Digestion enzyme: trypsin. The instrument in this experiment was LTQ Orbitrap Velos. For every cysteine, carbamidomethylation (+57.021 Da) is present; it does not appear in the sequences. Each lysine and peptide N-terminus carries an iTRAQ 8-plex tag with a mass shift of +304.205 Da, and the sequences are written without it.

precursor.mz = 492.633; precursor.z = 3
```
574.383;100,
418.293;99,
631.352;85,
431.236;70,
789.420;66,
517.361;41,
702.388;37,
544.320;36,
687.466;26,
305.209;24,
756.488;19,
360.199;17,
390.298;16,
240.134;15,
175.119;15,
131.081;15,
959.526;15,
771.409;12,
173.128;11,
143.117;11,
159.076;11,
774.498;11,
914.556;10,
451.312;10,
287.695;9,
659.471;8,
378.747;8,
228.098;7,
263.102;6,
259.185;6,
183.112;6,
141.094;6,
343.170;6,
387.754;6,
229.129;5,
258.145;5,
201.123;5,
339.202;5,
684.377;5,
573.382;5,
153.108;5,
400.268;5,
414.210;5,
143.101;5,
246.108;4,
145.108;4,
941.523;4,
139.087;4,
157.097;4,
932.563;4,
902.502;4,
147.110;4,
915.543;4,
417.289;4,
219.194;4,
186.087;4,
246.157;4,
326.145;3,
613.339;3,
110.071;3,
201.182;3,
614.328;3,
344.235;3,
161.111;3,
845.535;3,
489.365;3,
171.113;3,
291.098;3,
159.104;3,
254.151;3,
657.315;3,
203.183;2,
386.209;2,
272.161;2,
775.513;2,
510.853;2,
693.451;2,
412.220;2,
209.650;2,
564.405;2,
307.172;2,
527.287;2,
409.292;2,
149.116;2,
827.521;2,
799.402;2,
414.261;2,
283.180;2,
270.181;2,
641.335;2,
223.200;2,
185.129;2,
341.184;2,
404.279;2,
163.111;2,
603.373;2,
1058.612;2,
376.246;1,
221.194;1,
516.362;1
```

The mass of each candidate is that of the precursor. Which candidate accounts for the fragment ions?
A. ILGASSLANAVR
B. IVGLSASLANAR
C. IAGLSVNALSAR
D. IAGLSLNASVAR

(B)

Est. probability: 99%
Fragment matches: 175.119 y1 | 246.157 y2 | 360.199 y3 | 431.236 y4 | 544.320 y5 | 631.352 y6 | 702.388 y7 | 789.420 y8 | 902.502 y9 | 959.526 y10 | 1058.612 y11 | 418.293 b1 | 517.361 b2 | 574.383 b3 | 687.466 b4 | 774.498 b5 | 845.535 b6 | 932.563 b7 | 229.129 y2-NH3 | 343.170 y3-NH3 | 414.210 y4-NH3 | 527.287 y5-NH3 | 613.339 y6-H2O | 614.328 y6-NH3 | 307.172 y6-H2O 2+ | 684.377 y7-H2O | 771.409 y8-H2O | 386.209 y8-H2O 2+ | 941.523 y10-H2O | 756.488 b5-H2O | 827.521 b6-H2O | 914.556 b7-H2O | 390.298 a1 | 489.365 a2 | 659.471 a4 | 131.081 internal SA-CO | 143.117 internal GL-CO | 157.097 internal VG | 159.076 internal SA | 171.113 internal GL | 173.128 internal LS-CO | 183.112 internal LS-H2O | 185.129 internal LA | 186.087 internal AN | 201.123 internal LS | 228.098 internal SAS-H2O | 240.134 internal GLS-H2O | 246.108 internal SAS | 254.151 internal LSA-H2O | 258.145 internal GLS | 270.181 internal VGL | 272.161 internal LSA